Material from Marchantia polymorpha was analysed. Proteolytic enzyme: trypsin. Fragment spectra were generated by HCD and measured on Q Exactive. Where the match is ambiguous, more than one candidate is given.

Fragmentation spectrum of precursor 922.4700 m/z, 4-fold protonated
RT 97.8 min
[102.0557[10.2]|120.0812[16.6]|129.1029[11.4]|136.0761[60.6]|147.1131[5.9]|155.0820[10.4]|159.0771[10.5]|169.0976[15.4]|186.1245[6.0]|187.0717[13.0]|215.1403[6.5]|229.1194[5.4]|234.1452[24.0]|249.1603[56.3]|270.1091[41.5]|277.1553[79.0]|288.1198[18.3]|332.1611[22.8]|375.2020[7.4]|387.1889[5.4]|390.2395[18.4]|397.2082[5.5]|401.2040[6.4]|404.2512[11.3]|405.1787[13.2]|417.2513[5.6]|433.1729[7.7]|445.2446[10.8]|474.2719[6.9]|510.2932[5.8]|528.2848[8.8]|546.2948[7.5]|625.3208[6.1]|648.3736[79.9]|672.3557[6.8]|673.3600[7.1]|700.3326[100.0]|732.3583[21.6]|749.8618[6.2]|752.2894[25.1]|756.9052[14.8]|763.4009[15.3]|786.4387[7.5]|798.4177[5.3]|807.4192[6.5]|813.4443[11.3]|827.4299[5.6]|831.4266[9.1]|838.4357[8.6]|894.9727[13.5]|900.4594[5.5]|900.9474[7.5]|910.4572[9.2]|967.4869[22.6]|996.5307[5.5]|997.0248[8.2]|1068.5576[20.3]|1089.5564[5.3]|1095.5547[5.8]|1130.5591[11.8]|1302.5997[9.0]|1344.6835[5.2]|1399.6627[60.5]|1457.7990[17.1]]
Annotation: {"y1": 147.11, "y2": 234.15, "y4": 404.25, "y6": 648.37, "y7": 763.40, "y8": 910.46, "y9": 967.49, "y10": 1130.56, "y12": 1302.60, "y13": 1399.66, "y13++": 700.33, "y14++": 749.86, "b2": 277.16, "b3": 390.24, "b6": 673.36, "b7": 786.44, "b13": 1457.80, "b15++": 813.44, "b16++": 894.97, "y1-H2O": 129.10, "b9-H2O": 996.53, "a2": 249.16, "PG internal": 155.08, "TG internal": 159.08, "PA internal": 169.10, "EG internal": 187.07, "LT internal": 215.14, "LD internal": 229.12, "PGD internal": 270.11, "TGE internal": 288.12, "PAY internal": 332.16, "TGEV internal": 387.19, "LPEG internal": 397.21, "LTGE internal": 401.20, "PGDY internal": 433.17, "IPAY internal": 445.24, "PEGLL internal": 510.29, "PAYLT internal": 546.29, "PEGLLD internal": 625.32, "imm(E)": 102.06, "imm(F)": 120.08, "imm(Y)": 136.08}
ID: IYLPEGLLDKSDIPAYLTGEVPGDYGFDPFGLSK (confidence 99%)
Modifications: none; Monoisotopic mass: 3685.8443 Da; Explained intensity: 81%; Backbone bonds with an ion: 18 of 33; Protein match: Chlorophyll a-b binding protein, chloroplastic (AXG93_3036s1330, A0A176WA68); Protein positions: 76-109; Species: Marchantia polymorpha; Measured neutral mass: 3685.851 Da